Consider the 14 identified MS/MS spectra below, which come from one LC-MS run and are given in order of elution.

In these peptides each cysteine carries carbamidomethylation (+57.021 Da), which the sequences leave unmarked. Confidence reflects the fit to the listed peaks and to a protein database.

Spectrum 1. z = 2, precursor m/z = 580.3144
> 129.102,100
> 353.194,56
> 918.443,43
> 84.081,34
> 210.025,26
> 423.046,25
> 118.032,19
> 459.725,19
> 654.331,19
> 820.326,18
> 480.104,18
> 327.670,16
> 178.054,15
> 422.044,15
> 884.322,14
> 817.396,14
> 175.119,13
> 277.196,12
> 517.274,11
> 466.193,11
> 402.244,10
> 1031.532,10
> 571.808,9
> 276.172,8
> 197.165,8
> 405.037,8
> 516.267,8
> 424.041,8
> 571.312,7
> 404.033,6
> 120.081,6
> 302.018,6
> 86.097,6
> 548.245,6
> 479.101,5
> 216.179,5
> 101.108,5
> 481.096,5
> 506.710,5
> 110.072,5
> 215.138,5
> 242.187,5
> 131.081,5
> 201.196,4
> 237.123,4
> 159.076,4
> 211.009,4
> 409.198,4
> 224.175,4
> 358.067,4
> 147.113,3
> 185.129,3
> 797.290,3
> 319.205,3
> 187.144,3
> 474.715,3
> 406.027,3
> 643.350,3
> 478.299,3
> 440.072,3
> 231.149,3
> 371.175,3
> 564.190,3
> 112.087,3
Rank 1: KITYHDINR
Probability: 99%
Monoisotopic mass: 1158.6146 Da
Explained intensity: 34%
Neutral mass: 1158.614 Da
Fragment ions: 175.12 = y1, 402.24 = y3, 517.27 = y4, 654.33 = y5, 327.67 = y5^2+, 817.40 = y6, 409.20 = y6^2+, 918.44 = y7, 459.73 = y7^2+, 1031.53 = y8, 516.27 = y8^2+, 242.19 = b2, 643.35 = b5, 224.18 = b2-18, 101.11 = a1, 571.31 = prec-18^2+, 571.81 = prec-17^2+, 84.08 = imm(K-17), 86.10 = imm(L/I), 110.07 = imm(H), 112.09 = imm(R-17)

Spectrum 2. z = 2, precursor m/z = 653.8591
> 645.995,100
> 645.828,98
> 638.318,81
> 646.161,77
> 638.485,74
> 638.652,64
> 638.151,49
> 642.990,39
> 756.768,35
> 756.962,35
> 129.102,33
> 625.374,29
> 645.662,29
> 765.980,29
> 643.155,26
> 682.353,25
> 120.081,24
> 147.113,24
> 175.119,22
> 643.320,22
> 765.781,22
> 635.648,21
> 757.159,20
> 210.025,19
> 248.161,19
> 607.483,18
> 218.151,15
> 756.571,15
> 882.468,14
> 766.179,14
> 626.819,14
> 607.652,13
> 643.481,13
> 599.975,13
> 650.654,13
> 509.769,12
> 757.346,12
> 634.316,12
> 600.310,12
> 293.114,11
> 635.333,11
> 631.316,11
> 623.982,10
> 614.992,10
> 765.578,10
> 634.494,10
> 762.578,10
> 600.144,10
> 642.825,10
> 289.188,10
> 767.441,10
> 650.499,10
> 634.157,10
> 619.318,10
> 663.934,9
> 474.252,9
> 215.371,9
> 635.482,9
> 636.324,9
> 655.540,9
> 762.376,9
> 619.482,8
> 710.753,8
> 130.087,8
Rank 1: KGPAADAAPPAAAAK
Probability: 90%
Monoisotopic mass: 1305.7041 Da
Explained intensity: 14%
Neutral mass: 1305.704 Da
Fragment ions: 147.11 = y1, 218.15 = y2, 289.19 = y3, 625.37 = y7, 767.44 = y9, 882.47 = y10, 682.35 = b8, 474.25 = b11^2+, 509.77 = b12^2+, 129.10 = y1-18, 130.09 = y1-17, 762.38 = b9-17

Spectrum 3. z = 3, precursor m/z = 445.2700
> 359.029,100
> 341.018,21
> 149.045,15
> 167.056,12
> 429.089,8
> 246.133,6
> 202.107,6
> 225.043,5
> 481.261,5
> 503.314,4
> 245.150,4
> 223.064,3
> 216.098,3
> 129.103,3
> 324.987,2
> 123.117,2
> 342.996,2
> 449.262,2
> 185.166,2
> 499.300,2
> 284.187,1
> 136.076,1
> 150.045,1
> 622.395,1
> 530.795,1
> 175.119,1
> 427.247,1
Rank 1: TNLPPKAIGAPVR
Probability: 90%
Monoisotopic mass: 1332.7878 Da
Explained intensity: 4%
Neutral mass: 1332.788 Da
Fragment ions: 175.12 = y1, 499.30 = y5, 503.31 = y10^2+, 216.10 = b2

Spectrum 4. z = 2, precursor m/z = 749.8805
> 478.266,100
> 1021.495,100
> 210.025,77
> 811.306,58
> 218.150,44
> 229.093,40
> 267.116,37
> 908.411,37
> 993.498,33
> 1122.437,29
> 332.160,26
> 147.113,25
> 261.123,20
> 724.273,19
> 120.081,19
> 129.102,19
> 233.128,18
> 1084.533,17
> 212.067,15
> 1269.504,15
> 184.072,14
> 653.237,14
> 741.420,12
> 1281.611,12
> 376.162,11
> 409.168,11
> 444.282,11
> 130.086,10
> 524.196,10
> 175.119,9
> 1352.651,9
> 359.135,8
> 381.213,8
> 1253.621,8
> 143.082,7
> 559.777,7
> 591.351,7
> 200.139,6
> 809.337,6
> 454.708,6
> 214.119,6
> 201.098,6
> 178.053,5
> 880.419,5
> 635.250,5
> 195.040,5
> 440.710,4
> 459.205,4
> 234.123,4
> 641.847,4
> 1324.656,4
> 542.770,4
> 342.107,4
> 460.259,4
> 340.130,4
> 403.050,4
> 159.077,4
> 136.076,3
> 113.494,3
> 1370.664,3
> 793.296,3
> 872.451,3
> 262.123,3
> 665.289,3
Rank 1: SERYESGVIPYAK
Probability: 99%
Monoisotopic mass: 1497.7464 Da
Explained intensity: 47%
Neutral mass: 1497.746 Da
Fragment ions: 147.11 = y1, 218.15 = y2, 381.21 = y3, 478.27 = y4, 591.35 = y5, 641.85 = y11^2+, 665.29 = b5, 809.34 = b7, 908.41 = b8, 454.71 = b8^2+, 1021.50 = b9, 559.78 = b10^2+, 1281.61 = b11, 1352.65 = b12, 129.10 = y1-18, 130.09 = y1-17, 200.14 = y2-18, 880.42 = a8, 993.50 = a9, 1253.62 = a11, 1324.66 = a12, 332.16 = int. PYA, 136.08 = imm(Y)
Probably mixed in: AAASNPDMPAEPTVK (2+, m/z 749.86): 143.08 = b2, 214.12 = b3, 444.28 = y4, 872.45 = y8, 1084.53 = y10

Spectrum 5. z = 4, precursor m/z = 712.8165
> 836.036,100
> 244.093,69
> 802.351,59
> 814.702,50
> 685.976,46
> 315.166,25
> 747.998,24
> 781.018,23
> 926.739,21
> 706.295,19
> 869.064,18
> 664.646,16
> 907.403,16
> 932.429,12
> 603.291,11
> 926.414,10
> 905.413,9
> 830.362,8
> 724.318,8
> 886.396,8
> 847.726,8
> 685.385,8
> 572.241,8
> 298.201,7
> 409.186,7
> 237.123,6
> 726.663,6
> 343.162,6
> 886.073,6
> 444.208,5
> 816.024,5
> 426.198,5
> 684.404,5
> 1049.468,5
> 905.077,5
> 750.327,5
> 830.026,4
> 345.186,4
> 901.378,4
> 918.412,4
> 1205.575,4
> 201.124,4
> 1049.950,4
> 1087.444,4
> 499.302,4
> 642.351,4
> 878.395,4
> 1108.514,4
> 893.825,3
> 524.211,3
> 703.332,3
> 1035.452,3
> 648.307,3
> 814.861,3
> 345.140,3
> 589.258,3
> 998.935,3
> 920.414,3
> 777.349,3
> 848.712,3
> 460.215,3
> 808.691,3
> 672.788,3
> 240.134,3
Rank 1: AGDVTYADVRGDEGVAEFSNRDDM(+15.99)SR
Probability: 99%
Monoisotopic mass: 2847.2366 Da
Explained intensity: 58%
Neutral mass: 2847.237 Da
Fragment ions: 409.19 = y3, 524.21 = y4, 572.24 = y9^2+, 750.33 = y13^2+, 814.86 = y14^2+, 685.98 = y18^3+, 724.32 = y19^3+, 748.00 = y20^3+, 802.35 = y21^3+, 836.04 = y22^3+, 869.06 = y23^3+, 907.40 = y24^3+, 926.41 = y25^3+, 244.09 = b3, 343.16 = b4, 444.21 = b5, 345.19 = y3-64, 460.22 = y4-64, 426.20 = b5-18, 589.26 = b6-18, 918.41 = b18-17^2+, 315.17 = a4, 201.12 = int. VT

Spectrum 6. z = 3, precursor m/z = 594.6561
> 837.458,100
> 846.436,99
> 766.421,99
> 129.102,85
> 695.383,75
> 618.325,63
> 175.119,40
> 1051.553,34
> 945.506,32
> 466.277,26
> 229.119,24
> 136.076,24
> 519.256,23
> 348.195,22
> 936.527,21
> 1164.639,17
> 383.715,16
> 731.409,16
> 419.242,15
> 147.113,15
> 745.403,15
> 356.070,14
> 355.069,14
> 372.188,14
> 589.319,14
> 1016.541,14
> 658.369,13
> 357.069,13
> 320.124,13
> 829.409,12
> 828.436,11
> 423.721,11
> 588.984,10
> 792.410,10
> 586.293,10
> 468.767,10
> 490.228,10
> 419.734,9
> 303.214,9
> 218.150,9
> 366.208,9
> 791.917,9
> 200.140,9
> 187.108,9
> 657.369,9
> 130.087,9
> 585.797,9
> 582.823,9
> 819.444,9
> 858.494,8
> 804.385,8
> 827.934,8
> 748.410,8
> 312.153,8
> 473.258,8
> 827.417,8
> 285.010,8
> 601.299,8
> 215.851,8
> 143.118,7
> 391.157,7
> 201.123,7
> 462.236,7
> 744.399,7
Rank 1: KAGDFVLDVAATQYKR
Probability: 99%
Monoisotopic mass: 1780.9472 Da
Explained intensity: 71%
Neutral mass: 1780.946 Da
Fragment ions: 175.12 = y1, 303.21 = y2, 466.28 = y3, 695.38 = y5, 348.20 = y5^2+, 766.42 = y6, 383.72 = y6^2+, 837.46 = y7, 936.53 = y8, 468.77 = y8^2+, 1051.55 = y9, 1164.64 = y10, 582.82 = y10^2+, 791.92 = y14^2+, 200.14 = b2, 372.19 = b4, 519.26 = b5, 618.33 = b6, 731.41 = b7, 366.21 = b7^2+, 846.44 = b8, 423.72 = b8^2+, 945.51 = b9, 473.26 = b9^2+, 1016.54 = b10, 748.41 = y6-18, 819.44 = y7-18, 601.30 = b6-17, 829.41 = b8-17, 588.98 = prec-17^3+, 201.12 = int. LD-28, 229.12 = int. LD, 320.12 = int. GDF, 136.08 = imm(Y), 589.32 = prec-17^3+ isotope

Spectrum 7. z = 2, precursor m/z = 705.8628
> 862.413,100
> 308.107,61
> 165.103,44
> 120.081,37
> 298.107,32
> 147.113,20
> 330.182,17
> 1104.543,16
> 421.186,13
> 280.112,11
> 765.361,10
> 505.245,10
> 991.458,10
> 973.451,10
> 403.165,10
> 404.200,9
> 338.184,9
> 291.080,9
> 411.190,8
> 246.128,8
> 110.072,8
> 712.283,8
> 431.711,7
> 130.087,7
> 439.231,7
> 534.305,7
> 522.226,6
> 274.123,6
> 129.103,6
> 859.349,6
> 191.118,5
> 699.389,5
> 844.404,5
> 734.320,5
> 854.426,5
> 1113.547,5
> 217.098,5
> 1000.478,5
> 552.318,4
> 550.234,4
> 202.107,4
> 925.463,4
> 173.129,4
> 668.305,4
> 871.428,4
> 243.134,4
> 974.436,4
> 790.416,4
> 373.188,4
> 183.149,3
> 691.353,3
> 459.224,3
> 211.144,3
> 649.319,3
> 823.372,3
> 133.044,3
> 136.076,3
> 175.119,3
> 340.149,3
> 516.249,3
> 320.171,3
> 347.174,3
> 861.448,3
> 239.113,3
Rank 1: LPFQAYGALGM(+15.99)AR
Probability: 90%
Monoisotopic mass: 1409.7126 Da
Explained intensity: 11%
Neutral mass: 1409.711 Da
Fragment ions: 175.12 = y1, 691.35 = y7, 854.43 = y8, 925.46 = y9, 649.32 = y12^2+, 211.14 = b2, 790.42 = y8-64, 183.15 = a2, 120.08 = imm(F), 136.08 = imm(Y)

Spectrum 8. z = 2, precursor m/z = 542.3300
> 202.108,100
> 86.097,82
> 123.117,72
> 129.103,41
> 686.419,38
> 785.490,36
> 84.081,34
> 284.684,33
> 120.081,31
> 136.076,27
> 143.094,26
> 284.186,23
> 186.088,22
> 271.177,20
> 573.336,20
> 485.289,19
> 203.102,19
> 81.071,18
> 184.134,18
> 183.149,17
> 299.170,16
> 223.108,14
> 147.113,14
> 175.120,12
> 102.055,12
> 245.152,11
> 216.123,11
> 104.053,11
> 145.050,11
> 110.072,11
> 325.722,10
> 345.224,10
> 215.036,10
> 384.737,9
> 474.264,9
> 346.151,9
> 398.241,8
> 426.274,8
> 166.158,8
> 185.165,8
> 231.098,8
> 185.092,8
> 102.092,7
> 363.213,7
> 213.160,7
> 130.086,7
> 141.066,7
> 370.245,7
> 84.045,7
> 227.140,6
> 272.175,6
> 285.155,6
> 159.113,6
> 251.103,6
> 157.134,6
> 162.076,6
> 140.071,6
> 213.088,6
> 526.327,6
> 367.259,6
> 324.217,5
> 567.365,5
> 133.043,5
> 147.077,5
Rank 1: GGAIVLVEGLR
Probability: 99%
Monoisotopic mass: 1082.6448 Da
Explained intensity: 29%
Neutral mass: 1082.645 Da
Fragment ions: 175.12 = y1, 345.22 = y3, 474.26 = y4, 573.34 = y5, 686.42 = y6, 785.49 = y7, 186.09 = b3, 299.17 = b4, 398.24 = b5, 271.18 = y2-17, 384.74 = y7-17^2+, 370.25 = a5, 84.05 = imm(E-18), 86.10 = imm(L/I), 102.06 = imm(E)

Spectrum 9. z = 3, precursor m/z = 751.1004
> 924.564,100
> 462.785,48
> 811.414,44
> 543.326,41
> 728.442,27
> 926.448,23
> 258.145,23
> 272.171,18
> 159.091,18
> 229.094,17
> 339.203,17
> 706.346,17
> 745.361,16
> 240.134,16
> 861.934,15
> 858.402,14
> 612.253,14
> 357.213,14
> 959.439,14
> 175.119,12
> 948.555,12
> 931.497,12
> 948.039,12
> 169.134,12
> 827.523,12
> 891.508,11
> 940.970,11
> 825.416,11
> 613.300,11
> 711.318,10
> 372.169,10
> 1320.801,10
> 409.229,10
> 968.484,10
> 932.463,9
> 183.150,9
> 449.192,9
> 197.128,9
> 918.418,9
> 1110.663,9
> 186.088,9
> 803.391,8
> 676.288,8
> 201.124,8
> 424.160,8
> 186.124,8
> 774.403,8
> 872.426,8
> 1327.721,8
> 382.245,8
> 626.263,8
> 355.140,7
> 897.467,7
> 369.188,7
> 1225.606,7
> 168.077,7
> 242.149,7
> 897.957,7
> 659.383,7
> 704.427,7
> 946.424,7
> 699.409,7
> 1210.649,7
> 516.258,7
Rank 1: GVTVIDMKSPISVPVGKPTLGR
Probability: 99%
Monoisotopic mass: 2250.2770 Da
Explained intensity: 47%
Neutral mass: 2250.279 Da
Fragment ions: 175.12 = y1, 543.33 = y5, 728.44 = y7, 924.56 = y9, 462.79 = y9^2+, 1110.66 = y11, 1320.80 = y13, 704.43 = y14^2+, 891.51 = y17^2+, 948.04 = y18^2+, 258.15 = b3, 357.21 = b4, 931.50 = b9, 1327.72 = b13, 240.13 = b3-18, 339.20 = b4-18, 1210.65 = b12-18, 169.13 = int. VP-28, 186.12 = int. GK, 197.13 = int. VP, 201.12 = int. VT, 382.25 = int. PVGK

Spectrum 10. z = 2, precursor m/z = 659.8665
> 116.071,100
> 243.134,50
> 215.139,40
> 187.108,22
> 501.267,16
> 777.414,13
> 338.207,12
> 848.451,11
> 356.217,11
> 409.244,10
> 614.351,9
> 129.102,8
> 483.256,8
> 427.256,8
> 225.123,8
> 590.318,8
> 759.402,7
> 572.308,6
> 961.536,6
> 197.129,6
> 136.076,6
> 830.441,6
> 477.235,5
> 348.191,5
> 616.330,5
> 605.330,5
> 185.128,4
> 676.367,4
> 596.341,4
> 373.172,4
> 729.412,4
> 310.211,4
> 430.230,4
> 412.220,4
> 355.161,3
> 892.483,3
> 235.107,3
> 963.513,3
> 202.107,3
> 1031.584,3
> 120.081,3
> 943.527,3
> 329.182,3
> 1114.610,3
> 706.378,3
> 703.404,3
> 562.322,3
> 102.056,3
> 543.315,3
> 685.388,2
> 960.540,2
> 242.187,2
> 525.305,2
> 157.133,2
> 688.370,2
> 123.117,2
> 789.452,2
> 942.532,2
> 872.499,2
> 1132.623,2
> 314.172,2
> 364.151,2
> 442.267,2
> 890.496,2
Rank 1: ELIAYLKEATAP
Probability: 99%
Monoisotopic mass: 1317.7180 Da
Explained intensity: 70%
Neutral mass: 1317.718 Da
Fragment ions: 116.07 = y1, 187.11 = y2, 616.33 = y6, 729.41 = y7, 892.48 = y8, 963.51 = y9, 243.13 = b2, 356.22 = b3, 427.26 = b4, 590.32 = b5, 703.40 = b6, 960.54 = b8, 1031.58 = b9, 1132.62 = b10, 225.12 = b2-18, 338.21 = b3-18, 409.24 = b4-18, 572.31 = b5-18, 685.39 = b6-18, 942.53 = b8-18, 1114.61 = b10-18, 102.06 = a1, 215.14 = a2, 562.32 = a5, 157.13 = int. IA-28, 185.13 = int. IA, 235.11 = int. AY, 242.19 = int. LK, 329.18 = int. KEA, 348.19 = int. IAY, 373.17 = int. EATA, 430.23 = int. KEAT, 442.27 = int. LKEA, 136.08 = imm(Y)

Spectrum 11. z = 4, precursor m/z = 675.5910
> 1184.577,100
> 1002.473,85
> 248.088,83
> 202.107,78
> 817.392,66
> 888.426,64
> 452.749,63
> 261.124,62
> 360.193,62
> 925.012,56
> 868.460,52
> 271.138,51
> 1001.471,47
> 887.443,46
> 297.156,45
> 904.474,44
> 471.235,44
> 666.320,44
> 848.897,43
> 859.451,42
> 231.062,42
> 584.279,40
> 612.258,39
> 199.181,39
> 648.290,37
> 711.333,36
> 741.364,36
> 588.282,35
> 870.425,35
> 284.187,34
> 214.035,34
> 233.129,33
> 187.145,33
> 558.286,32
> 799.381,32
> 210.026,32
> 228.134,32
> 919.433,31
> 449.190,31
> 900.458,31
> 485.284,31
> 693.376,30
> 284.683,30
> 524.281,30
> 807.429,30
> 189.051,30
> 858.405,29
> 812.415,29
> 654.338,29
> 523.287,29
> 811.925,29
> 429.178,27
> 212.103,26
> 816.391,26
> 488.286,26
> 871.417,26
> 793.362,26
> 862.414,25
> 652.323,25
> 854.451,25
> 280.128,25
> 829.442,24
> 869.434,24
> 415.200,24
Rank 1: LPGM(+15.99)LSFKDNVSFEDVPNGLAAFSK
Probability: 90%
Monoisotopic mass: 2698.3313 Da
Explained intensity: 11%
Neutral mass: 2698.335 Da
Fragment ions: 523.29 = y5, 807.43 = y8, 904.47 = y9, 452.75 = y9^2+, 741.36 = y14^2+, 415.20 = b4, 848.90 = b15^2+

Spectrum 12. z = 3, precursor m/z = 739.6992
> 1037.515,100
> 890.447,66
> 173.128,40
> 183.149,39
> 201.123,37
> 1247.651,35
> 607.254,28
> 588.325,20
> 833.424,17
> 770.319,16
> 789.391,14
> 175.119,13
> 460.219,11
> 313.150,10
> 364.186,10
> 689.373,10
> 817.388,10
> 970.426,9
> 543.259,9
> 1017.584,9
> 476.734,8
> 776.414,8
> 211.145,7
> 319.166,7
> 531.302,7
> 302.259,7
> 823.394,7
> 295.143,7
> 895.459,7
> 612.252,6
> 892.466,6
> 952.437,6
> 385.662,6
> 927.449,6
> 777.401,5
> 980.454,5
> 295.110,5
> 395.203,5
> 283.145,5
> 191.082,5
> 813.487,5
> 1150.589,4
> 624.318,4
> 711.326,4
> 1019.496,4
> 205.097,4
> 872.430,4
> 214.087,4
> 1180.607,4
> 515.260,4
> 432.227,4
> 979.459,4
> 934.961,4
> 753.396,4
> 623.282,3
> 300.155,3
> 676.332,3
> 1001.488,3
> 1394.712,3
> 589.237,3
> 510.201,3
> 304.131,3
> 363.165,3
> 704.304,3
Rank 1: SLYPSQFM(+15.99)PIFGGSTGGWLR
Probability: 99%
Monoisotopic mass: 2216.0725 Da
Explained intensity: 72%
Neutral mass: 2216.076 Da
Fragment ions: 175.12 = y1, 531.30 = y4, 588.33 = y5, 689.37 = y6, 833.42 = y8, 890.45 = y9, 1037.52 = y10, 1150.59 = y11, 1247.65 = y12, 927.45 = y17^2+, 201.12 = b2, 364.19 = b3, 676.33 = b6, 823.39 = b7, 970.43 = b8, 872.43 = y9-18, 1019.50 = y10-18, 895.46 = y17-64^2+, 173.13 = a2, 183.15 = int. PI-28, 205.10 = int. FG, 211.15 = int. PI, 295.11 = int. FM(+15.99), 313.15 = int. PSQ, 363.17 = int. SQF, 460.22 = int. PSQF, 510.20 = int. SQFM(+15.99), 607.25 = int. PSQFM(+15.99), 704.30 = int. PSQFM(+15.99)P

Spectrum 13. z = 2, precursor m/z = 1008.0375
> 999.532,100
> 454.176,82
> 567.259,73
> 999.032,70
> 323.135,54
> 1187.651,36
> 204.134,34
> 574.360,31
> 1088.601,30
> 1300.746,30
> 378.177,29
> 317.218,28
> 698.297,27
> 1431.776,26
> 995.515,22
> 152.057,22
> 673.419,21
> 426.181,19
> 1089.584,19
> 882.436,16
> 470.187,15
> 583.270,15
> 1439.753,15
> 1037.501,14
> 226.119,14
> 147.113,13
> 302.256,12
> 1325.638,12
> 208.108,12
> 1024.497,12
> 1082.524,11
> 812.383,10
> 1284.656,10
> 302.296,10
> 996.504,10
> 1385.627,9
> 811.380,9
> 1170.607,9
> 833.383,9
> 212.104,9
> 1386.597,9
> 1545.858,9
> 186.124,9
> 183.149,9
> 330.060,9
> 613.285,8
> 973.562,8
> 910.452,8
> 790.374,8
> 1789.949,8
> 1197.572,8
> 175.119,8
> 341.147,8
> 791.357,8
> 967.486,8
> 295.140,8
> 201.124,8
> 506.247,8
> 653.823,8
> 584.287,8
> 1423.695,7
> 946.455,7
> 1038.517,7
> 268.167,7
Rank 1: QPGGMLMLVDNSVVGSIIGK
Probability: 99%
Monoisotopic mass: 2014.0591 Da
Explained intensity: 66%
Neutral mass: 2014.060 Da
Fragment ions: 147.11 = y1, 204.13 = y2, 317.22 = y3, 574.36 = y6, 673.42 = y7, 973.56 = y10, 1088.60 = y11, 1187.65 = y12, 1300.75 = y13, 1431.78 = y14, 1789.95 = y18, 226.12 = b2, 584.29 = b6, 186.12 = y2-18, 208.11 = b2-18, 323.14 = b4-17, 454.18 = b5-17, 567.26 = b6-17, 698.30 = b7-17, 811.38 = b8-17, 910.45 = b9-17, 1024.50 = b10-18, 1325.64 = b13-17, 1423.70 = b14-18, 999.03 = prec-18^2+, 999.53 = prec-17^2+, 201.12 = int. SI, 212.10 = int. PGG

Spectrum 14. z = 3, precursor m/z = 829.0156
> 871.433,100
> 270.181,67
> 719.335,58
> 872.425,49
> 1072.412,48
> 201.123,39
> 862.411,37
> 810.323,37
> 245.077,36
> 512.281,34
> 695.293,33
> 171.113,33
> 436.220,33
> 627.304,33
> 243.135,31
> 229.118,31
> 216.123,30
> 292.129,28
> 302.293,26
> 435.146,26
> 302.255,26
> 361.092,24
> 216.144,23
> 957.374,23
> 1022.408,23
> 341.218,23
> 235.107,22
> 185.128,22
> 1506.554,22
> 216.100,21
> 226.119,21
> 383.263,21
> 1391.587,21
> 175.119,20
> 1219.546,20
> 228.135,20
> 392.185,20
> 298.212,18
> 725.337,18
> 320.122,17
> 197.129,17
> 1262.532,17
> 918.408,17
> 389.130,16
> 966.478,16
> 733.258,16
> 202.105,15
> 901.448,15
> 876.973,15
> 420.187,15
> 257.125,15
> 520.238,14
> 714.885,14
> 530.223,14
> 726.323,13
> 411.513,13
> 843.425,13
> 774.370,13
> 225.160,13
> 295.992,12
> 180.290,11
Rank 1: DLYQQAPQGGPEEDFDFGDDEL
Probability: 90%
Monoisotopic mass: 2484.0241 Da
Explained intensity: 24%
Neutral mass: 2484.025 Da
Fragment ions: 695.29 = y6, 810.32 = y7, 957.37 = y8, 1072.41 = y9, 229.12 = b2, 392.19 = b3, 520.24 = b4, 719.34 = b6, 243.14 = y2-18, 201.12 = a2, 320.12 = int. DFG, 420.19 = int. YQQ

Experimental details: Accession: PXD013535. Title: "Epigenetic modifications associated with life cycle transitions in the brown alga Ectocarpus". The sample was sourced from Ectocarpus siliculosus. The peptides come from proteins digested with trypsin. Measured on Q Exactive HF-X (HCD).